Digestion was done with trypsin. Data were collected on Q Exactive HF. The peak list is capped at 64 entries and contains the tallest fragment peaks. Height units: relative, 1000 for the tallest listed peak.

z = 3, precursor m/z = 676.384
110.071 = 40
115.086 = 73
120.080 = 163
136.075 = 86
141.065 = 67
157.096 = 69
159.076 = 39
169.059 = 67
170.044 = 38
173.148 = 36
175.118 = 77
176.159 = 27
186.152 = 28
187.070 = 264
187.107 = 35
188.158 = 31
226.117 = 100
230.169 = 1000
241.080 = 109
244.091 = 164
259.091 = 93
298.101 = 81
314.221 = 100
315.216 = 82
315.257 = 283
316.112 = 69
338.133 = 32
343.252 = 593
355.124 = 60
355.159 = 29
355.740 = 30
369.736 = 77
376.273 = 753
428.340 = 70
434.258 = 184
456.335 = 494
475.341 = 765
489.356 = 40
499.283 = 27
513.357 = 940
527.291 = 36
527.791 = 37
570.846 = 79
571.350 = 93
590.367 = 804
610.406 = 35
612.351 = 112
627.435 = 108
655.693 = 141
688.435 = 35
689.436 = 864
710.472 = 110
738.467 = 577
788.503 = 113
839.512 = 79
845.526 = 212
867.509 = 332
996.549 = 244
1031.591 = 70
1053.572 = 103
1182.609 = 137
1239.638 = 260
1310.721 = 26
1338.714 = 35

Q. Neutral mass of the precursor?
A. By the relation M = (m/z − 1.00728) × 3, M is 2026.130 Da.

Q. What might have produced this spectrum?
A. [+229.1629]-LLGPQEEGEGVVDVK[+229.1629] (near certain)

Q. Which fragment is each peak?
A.
* 230.169 = tag ion
* 513.357 = b3+
* 689.436 = y4+
* 590.367 = y3+
* 475.341 = y2+
* 376.273 = y1+
* 343.252 = b1+
* 738.467 = b5+
* 456.335 = b2+
* 867.509 = b6+
* 315.257 = a1+
* 187.070 = internal-EG
* 1239.638 = b10+
* 996.549 = b7+
* 845.526 = y6+
* 244.091 = internal-GEG
* 1182.609 = b9+
* 788.503 = y5+
* 710.472 = a5+
* 241.080 = internal-EE-H2O
* 1053.572 = b8+
* 226.117 = internal-PQ
* 259.091 = internal-EE
* 298.101 = internal-EEG-H2O
* 839.512 = a6+
* 1031.591 = y8+
* 428.340 = a2+
* 316.112 = internal-EEG
* 157.096 = internal-GV
* 169.059 = internal-EG-H2O
* 159.076 = internal-EG-CO
* 610.406 = b4+
* 1338.714 = b11+
* 355.159 = internal-PQE